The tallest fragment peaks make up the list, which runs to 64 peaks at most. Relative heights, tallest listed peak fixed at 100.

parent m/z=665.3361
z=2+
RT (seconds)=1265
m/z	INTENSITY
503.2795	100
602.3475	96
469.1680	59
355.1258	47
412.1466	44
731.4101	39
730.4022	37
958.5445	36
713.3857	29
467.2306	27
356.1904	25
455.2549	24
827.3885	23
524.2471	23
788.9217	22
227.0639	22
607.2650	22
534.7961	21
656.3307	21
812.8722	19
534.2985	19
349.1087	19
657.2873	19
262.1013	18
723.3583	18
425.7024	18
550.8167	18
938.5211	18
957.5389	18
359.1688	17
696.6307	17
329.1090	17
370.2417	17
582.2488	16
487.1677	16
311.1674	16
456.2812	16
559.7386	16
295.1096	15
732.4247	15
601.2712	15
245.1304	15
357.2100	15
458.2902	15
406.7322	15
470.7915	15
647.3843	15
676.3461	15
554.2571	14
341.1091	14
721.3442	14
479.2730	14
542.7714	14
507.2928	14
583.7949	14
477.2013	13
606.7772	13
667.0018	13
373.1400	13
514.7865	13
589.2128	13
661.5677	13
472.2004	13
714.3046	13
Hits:
1. EDQGGIQVDKLQ | 90%
PTMs: none
Formula: C55H92N16O22
Monoisotopic mass: 1328.6572 Da
Bond coverage: 4 of 11
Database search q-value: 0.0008
Observed mass: 1328.658 Da
Order taken from the database: E1-Q3, G4-I6, D9-Q12
Annotated peaks:
y4	503.28
y5 +V	602.35
y6 +Q	730.40
y9 +GGI	957.54
y9^2+	479.27
b3 +EDQ	373.14
b8	827.39
y3-H2O	370.24
y6-NH3	713.39
y10-H2O^2+	534.30
y10-NH3^2+	534.80
b2-H2O	227.06
b3-H2O	355.13
b4-H2O	412.15
b5-H2O	469.17
b6-H2O	582.25
b11-NH3^2+	583.79
prec-H2O^2+	656.33
internal QGGI	356.19
internal DKL	357.21
internal VDKL	456.28

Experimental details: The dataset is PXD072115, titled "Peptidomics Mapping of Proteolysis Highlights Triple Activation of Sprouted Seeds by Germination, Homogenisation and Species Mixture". The mass spectrometer was timsTOF Pro.